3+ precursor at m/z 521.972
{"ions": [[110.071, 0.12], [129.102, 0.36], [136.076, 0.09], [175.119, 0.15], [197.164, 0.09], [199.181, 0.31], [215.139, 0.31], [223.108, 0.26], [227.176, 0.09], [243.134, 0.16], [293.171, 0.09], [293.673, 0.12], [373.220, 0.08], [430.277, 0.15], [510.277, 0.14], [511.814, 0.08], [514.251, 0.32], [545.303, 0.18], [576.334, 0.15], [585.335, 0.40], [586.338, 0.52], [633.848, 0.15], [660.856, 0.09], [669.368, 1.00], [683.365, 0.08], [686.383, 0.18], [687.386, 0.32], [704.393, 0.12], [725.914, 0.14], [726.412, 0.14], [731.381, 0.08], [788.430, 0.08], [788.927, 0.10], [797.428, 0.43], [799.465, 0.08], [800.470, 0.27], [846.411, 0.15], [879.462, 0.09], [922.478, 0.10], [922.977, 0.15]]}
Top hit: LIADEAALSVIHRR, probability 0.99
Monoisotopic mass: 1562.8893 Da
Explained intensity: 33%
Bond coverage: 6 of 13
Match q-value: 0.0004
Source protein: Extracellular solute-binding protein family 5 (Amuc_1853, B2UN56)
Position in protein: 85-98
Taxon: Akkermansia muciniphila
Precursor neutral mass: 1562.894 Da
Order not shown by the fragments: A6-R13
Peak identities: 110.071 -> immonium H | 175.119 -> y1 | 199.181 -> a2 | 227.176 -> b2 | 511.814 -> y9 2+ | 576.334 -> y10 2+ | 633.848 -> y11 2+ | 660.856 -> y12-NH3 2+ | 669.368 -> y12 2+ | 686.383 -> b13-H2O 2+ | 725.914 -> y13 2+ | 726.412 -> y13 2+ isotope

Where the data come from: The sample was taken from Akkermansia muciniphila ATCC BAA-835. Experimental condition: strain: MucT (ATCC BAA-835); material: cells; medium: basal medium; treatment: vehicle control; time: 21 h. The proteins were cleaved with trypsin. Instrument used: Orbitrap Exploris 480. Fragmentation used: HCD.